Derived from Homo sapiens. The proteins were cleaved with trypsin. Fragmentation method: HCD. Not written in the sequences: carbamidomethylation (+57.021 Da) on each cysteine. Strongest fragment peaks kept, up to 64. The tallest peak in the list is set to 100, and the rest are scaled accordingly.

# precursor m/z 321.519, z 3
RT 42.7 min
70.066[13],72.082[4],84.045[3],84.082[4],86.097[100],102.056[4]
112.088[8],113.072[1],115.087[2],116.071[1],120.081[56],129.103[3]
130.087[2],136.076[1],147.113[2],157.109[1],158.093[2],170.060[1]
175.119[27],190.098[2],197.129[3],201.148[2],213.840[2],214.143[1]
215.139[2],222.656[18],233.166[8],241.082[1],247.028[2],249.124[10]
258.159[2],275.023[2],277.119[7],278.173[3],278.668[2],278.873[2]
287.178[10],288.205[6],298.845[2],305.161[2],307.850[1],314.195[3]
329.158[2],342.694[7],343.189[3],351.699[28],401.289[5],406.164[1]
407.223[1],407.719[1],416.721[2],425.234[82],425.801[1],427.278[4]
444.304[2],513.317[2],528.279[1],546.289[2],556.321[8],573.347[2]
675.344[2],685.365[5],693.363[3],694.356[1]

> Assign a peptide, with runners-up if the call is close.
{"FLEELRR": 0.95}

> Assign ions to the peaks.
ion	m/z
immonium E-H2O	84.045
immonium L/I	86.097
immonium E	102.056
immonium R-NH3	112.088
immonium F	120.081
y1-H2O	157.109
y1-NH3	158.093
y1	175.119
y3-NH3 2+	214.143
y3 2+	222.656
a2	233.166
y4-H2O 2+	278.173
y4 2+	287.178
y2-NH3	314.195
y5-H2O 2+	342.694
y5-NH3 2+	343.189
y5 2+	351.699
y3-NH3	427.278
y3	444.304
int(EELR)	528.279
y4-NH3	556.321
y4	573.347
y5-NH3	685.365

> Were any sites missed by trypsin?
Number missed: 1, directly after R6.

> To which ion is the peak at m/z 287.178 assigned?
Peak at m/z 287.178, assigned y4 2+: the last 4 residues (ELRR), charge 2+.